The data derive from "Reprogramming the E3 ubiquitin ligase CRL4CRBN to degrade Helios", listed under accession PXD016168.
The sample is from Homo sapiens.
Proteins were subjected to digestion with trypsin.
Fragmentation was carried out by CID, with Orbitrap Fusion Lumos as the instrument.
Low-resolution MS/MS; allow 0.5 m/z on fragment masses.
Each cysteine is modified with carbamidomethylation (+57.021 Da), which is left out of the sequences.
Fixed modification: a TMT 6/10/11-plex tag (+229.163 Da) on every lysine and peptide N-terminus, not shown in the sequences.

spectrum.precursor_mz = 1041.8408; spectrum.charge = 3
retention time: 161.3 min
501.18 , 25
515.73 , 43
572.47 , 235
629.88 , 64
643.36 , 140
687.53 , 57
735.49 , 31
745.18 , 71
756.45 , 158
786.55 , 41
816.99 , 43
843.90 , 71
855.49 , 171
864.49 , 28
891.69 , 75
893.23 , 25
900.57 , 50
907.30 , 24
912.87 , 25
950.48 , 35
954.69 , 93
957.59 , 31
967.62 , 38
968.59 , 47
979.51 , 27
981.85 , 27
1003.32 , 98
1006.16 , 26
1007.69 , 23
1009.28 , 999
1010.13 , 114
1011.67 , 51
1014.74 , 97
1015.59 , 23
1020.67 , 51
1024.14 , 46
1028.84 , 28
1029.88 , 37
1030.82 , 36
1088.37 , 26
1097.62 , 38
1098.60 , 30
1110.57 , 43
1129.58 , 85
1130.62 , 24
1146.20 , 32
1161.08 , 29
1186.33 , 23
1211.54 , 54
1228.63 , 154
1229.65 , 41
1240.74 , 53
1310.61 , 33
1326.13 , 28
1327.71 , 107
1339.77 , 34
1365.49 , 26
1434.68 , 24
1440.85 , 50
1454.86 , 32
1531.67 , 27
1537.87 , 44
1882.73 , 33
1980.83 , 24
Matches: {"GGEFDEFVNDDT(ph)DDDLPISKK": 0.98}
Elemental formula: C125[13C]12H211N27[15N]3O50P
Monoisotopic mass: 3122.4942 Da
Precursor mass error: +2.1 ppm
Explained intensity: 44%
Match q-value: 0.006
Source protein: RNA polymerase-associated protein CTR9 homolog (CTR9, Q6PD62)
Organism: Homo sapiens
Observed mass: 3122.501 Da
Residues the ladder does not order: G1-D5, F7-V8, D11-T12, L16-K21
What each peak is:
* 572.47 = y6²⁺
* 629.88 = y7²⁺
* 687.53 = y8²⁺
* 735.49 = b5
* 745.18 = y9²⁺
* 786.55 = y10-H3PO4²⁺
* 843.90 = y11-H3PO4²⁺
* 864.49 = b6
* 893.23 = y11²⁺
* 950.48 = y12²⁺
* 981.85 = b15-H2O²⁺
* 1007.69 = y13²⁺
* 1009.28 = precursor-H3PO4³⁺
* 1110.57 = b8
* 1146.20 = y16-H3PO4²⁺
* 1240.74 = y7-H2O
* 1339.77 = b10
* 1882.73 = b15-H3PO4
* 1980.83 = b15